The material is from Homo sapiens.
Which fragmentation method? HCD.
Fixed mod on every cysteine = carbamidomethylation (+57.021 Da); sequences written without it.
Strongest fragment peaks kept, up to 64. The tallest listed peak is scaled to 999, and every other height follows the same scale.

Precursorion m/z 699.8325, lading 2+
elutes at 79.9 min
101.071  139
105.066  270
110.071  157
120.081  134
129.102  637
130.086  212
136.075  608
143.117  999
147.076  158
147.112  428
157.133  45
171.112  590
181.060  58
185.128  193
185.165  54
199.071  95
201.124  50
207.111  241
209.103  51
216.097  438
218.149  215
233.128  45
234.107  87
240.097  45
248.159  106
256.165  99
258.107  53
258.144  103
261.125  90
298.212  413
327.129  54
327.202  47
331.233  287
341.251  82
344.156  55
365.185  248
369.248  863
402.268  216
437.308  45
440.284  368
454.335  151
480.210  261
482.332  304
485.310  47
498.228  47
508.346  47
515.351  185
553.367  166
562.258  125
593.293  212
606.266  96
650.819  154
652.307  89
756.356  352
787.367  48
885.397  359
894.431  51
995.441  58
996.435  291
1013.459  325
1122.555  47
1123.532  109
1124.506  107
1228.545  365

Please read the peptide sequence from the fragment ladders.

A neutral mass of 1397.650 Da follows from the precursor at m/z 699.8325 with charge 2+.

y ions: C-terminus first, starting mass water plus a proton (19.018):
y1 147.112: +128.094 = K
y3 365.185: +218.073 = a gap, perhaps A + M(+15.99), or M + S
y4 480.210: +115.025 = D
y5 593.293: +113.083 = L/I
y6 756.356: +163.063 = Y
y7 885.397: +129.041 = E
y8 1013.459: +128.062 = Q
y10 1228.545: +215.086 = a gap, perhaps N + T, or Q + S
Step from the last y ion to MH+: 170.11 = a gap, perhaps A + V, or G + L/I

b fragments, read from the N-terminus, starting with one proton (1.007):
b2 171.112: +170.105 = a gap, perhaps A + V, or G + L/I
b3 258.144: +87.032 = S

From b 258.144, y 1013.459 and the neutral mass: 128.06 = Q

Together the steps give <170.105>SQQEYLD<218.073>K, with each open stretch written as its mass. Mass does not tell L from I, so L stands for either.

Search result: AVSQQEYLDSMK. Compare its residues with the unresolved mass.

170.105 = AV (calculated 170.106)
218.073 = SM (calculated 218.073)
Peptide mass: 1397.650 Da (calculated).

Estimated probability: 0.99
Fragment annotation:
mz,ion
101.071,imm Q
129.102,y1-H2O
130.086,y1-NH3
136.075,imm Y
143.117,a2
147.112,y1
171.112,b2
216.097,internal-SQ
240.097,internal-QE-H2O
258.107,internal-QE
258.144,b3
261.125,y2-NH3
344.156,internal-SQQ
365.185,y3
480.210,y4
498.228,y8-H2O²⁺
562.258,y9-H2O²⁺
593.293,y5
606.266,y10-NH3²⁺
756.356,y6
885.397,y7
995.441,y8-H2O
996.435,y8-NH3
1013.459,y8
1228.545,y10